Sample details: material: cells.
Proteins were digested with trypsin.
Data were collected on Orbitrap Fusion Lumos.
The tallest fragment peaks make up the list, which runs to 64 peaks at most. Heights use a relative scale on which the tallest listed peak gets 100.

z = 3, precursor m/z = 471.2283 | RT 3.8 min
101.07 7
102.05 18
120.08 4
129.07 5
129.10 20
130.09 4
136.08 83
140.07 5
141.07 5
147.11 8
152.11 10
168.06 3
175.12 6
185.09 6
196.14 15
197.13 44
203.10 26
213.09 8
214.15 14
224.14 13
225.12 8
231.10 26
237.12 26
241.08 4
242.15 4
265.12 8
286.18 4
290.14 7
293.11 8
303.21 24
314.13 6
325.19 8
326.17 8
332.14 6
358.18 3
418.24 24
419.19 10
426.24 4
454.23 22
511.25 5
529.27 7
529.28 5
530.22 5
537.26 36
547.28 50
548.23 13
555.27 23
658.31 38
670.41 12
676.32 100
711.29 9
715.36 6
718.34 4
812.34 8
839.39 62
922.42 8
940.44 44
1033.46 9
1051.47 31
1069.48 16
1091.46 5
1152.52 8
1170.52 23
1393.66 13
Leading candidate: QLTETYEEDRK
Conf.: 99%
Modifications: none | Chemical formula: C59H94N16O24 | Calculated monoisotopic mass: 1410.6627 Da | Precursor mass error: +0.3 ppm | Matched intensity: 77% | Bonds covered: 9 of 10 | Observed mass: 1410.663 Da | Order not fixed by the main ion series: Q1-L2
Marked peaks: 147.11 -> y1 | 303.21 -> y2 | 152.11 -> y2++ | 418.24 -> y3 | 547.28 -> y4 | 676.32 -> y5 | 839.39 -> y6 | 940.44 -> y7 | 1069.48 -> y8 | 1170.52 -> y9 | 242.15 -> b2 | 129.10 -> y1-H2O | 130.09 -> y1-NH3 | 286.18 -> y2-NH3 | 529.28 -> y4-H2O | 658.31 -> y5-H2O | 922.42 -> y7-H2O | 1051.47 -> y8-H2O | 1152.52 -> y9-H2O | 224.14 -> b2-H2O | 225.12 -> b2-NH3 | 325.19 -> b3-H2O | 326.17 -> b3-NH3 | 454.23 -> b4-H2O | 555.27 -> b5-H2O | 718.34 -> b6-H2O | 101.07 -> a1 | 214.15 -> a2 | 203.10 -> internal TE-CO | 213.09 -> internal TE-H2O | 231.10 -> internal TE | 237.12 -> internal TY-CO | 265.12 -> internal TY | 293.11 -> internal YE | 314.13 -> internal TET-H2O | 332.14 -> internal TET | 530.22 -> internal EEDR | 102.05 -> Imm-E | 136.08 -> Imm-Y